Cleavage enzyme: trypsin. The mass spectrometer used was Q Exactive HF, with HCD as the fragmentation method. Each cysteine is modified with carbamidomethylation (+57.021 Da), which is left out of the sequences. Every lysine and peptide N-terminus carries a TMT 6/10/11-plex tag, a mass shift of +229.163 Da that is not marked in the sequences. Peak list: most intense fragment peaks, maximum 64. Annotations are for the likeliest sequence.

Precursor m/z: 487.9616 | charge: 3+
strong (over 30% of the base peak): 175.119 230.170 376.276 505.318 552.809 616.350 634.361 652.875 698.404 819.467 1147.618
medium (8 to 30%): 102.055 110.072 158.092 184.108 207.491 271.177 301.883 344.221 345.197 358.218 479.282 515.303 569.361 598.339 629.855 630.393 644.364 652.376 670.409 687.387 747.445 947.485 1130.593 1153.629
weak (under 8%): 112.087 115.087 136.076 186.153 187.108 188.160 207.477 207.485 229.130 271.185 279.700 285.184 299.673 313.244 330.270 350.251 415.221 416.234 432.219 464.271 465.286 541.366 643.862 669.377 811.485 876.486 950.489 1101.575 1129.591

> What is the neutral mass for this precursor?
Neutral mass: 1460.863 Da; formula: (m/z − 1.00728) × 3.

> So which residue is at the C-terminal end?
Lysine (K)

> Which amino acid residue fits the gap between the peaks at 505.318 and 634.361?
Taking the difference yields 129.043, in agreement with glutamate (E), residue mass 129.043.

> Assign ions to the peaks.
mz,ion
376.276,y1 +K
505.318,y2 +E
634.361,y3 +E
747.445,y4 +L
876.486,y5 +E
358.218,b4(2+)
479.282,b6(2+) +LE
616.350,y3-H2O
569.361,b3-NH3
285.184,b3-NH3(2+)
698.404,b4-NH3
811.485,b5-NH3
102.055,imm(E)
112.087,imm(R-NH3)
230.170,tag ion

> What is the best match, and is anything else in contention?
LRSELEEK
How sure: high

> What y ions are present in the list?
y1, y2, y3, y4 and y5.

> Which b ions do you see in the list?
b4 and b6.

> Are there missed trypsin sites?
1 (after R2).